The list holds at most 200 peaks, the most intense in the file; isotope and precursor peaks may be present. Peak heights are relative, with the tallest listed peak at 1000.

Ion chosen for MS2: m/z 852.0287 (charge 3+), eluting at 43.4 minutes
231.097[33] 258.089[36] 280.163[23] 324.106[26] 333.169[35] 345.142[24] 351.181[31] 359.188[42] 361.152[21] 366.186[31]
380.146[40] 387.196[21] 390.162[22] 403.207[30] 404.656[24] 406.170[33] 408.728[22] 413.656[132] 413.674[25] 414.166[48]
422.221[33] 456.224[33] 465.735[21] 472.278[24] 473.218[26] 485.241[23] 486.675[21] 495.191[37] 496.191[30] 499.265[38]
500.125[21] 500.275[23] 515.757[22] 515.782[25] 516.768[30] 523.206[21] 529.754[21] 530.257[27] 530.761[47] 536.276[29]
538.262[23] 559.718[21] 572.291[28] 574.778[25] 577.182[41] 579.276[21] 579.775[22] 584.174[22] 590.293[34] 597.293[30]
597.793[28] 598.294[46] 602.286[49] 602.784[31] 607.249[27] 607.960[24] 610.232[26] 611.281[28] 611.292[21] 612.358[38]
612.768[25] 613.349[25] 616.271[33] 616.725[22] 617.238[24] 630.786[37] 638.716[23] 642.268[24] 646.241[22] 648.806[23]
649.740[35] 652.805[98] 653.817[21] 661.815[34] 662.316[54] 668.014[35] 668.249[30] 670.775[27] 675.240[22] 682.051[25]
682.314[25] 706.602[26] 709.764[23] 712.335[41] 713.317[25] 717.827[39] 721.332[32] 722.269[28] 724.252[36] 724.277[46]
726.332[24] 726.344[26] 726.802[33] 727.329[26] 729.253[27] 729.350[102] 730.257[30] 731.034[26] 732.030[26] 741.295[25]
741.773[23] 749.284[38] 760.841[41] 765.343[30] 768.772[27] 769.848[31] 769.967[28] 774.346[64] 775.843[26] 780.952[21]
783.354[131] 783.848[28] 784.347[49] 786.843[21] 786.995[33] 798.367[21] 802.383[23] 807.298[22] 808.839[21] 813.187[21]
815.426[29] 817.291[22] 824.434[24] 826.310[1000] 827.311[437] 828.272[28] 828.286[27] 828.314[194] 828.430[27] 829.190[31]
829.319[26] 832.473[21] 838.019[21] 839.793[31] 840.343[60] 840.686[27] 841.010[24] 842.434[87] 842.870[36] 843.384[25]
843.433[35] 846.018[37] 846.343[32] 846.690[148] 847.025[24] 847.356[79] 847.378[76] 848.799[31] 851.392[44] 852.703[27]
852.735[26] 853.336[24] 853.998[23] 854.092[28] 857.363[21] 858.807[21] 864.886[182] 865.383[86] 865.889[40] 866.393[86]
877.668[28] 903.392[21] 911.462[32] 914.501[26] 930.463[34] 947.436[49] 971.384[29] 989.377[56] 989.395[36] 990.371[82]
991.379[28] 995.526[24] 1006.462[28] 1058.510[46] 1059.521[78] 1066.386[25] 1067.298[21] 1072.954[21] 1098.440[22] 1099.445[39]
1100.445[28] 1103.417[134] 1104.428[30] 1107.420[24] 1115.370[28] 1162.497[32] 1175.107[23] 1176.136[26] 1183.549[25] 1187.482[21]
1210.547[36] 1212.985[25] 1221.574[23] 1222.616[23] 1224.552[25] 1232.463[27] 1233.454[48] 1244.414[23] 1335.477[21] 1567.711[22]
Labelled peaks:
231.097,b2
258.089,internal PC[Carbamidomethyl]
359.188,b3
404.656,y6-H2O^2
406.170,y3
413.656,y6^2
456.224,b8-H2O^2
495.191,y7^2
499.265,internal KPC[Carbamidomethyl]L
529.754,b9^2
530.257,b9^2 isotope
602.286,b10-H2O^2
602.784,b10-H2O^2 isotope
611.292,b10^2
616.271,b5
616.725,y9^2
652.805,b11-H2O^2
661.815,b11^2
662.316,b11^2 isotope
712.335,b6-NH3
717.827,b12-NH3^2
726.344,b12^2
729.253,y5
729.350,b6
774.346,b13-H2O^2
783.354,b13^2
824.434,b7-H2O
826.310,y6
827.311,y6 isotope
828.314,y6 2nd isotope
829.319,y6 3rd isotope
842.434,b7
843.433,b7 isotope
846.018,p-H2O^3
864.886,b14^2
865.383,b14^2 isotope
865.889,b14^2 2nd isotope
911.462,b8-H2O
989.377,y7
1058.510,b9
1098.440,y17^2
1103.417,y8
1104.428,y8 isotope
1162.497,y18^2
1221.574,b10
1232.463,y9
Proposed peptides: {"TEKPC[Carbamidomethyl]LLSEYTENYPC[Carbamidomethyl]YHSY": "high, 99%"}
Mass error: -7.3 ppm | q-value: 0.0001 | Order taken from the database: T1-E2, P4-C5, S8-E9, C16-Y17, H18-Y20

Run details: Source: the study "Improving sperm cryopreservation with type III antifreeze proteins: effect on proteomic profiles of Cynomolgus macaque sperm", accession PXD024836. Sample details: organism: Macaca fascicularis; material: sperm. The peptides result from digestion with trypsin. Tandem mass spectra were obtained on timsTOF Pro.